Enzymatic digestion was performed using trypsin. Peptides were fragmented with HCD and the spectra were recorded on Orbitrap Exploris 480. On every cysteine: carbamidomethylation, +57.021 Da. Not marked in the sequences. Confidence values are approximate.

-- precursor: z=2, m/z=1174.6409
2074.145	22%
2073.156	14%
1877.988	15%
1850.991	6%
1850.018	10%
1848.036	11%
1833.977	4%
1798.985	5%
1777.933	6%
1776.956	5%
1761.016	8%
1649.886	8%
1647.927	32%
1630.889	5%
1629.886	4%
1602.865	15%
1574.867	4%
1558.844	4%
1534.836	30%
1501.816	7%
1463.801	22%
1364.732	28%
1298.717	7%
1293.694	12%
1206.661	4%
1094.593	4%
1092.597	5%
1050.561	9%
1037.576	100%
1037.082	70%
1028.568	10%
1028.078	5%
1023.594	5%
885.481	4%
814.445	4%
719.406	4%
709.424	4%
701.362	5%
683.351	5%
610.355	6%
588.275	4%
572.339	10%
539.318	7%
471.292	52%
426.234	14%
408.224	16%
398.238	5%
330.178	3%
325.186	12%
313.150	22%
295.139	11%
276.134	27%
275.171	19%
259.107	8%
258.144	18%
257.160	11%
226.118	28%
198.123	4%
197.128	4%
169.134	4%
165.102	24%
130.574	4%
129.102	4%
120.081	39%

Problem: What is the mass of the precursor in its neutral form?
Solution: It is 2347.267 Da, since (m/z − 1.00728) × 2 gives that value.

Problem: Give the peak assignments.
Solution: 1037.576 = y19++ isotope | 1037.082 = y19++ | 471.292 = y4 | 120.081 = immonium F | 1647.927 = y15 | 1534.836 = y14 | 226.118 = int. QP | 1364.732 = y12 | 276.134 = b2 | 313.150 = int. PQS | 1463.801 = y13 | 2074.145 = y19 isotope | 275.171 = y2 | 258.144 = y2-NH3 | 1877.988 = b17 | 426.234 = int. PQSI | 2073.156 = y19 | 1293.694 = y11 | 325.186 = int. PVQ | 257.160 = y2-H2O | 1848.036 = y17 | 295.139 = int. PQS-H2O | 572.339 = y5 | 1050.561 = y9 | 259.107 = b2-NH3 | 1761.016 = y16 | 539.318 = int. PQSIL | 1298.717 = b12 | 610.355 = int. PQSILA | 1776.956 = b16 | 683.351 = b6-H2O | 701.362 = b6 | 1630.889 = y15-NH3 | 1028.078 = y19-H2O++ | 1206.661 = y10 | 198.123 = int. QP-CO | 129.102 = y1-H2O | 719.406 = y6 | 1558.844 = b14 | 197.128 = int. PV | 588.275 = b5 | 169.134 = int. PV-CO | 885.481 = b8 | 1629.886 = b15 | 814.445 = b7

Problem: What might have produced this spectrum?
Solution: FQPQSILAVASRPYAFTPVQK
P(correct): 99%

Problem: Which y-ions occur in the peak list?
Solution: y2, y4, y5, y6, y9, y10, y11, y12, y13, y14, y15, y16, y17 and y19.

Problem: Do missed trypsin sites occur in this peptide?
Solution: Count: 0.

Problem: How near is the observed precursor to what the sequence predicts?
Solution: We calculate m/z 1174.6417, so the error is -0.7 ppm.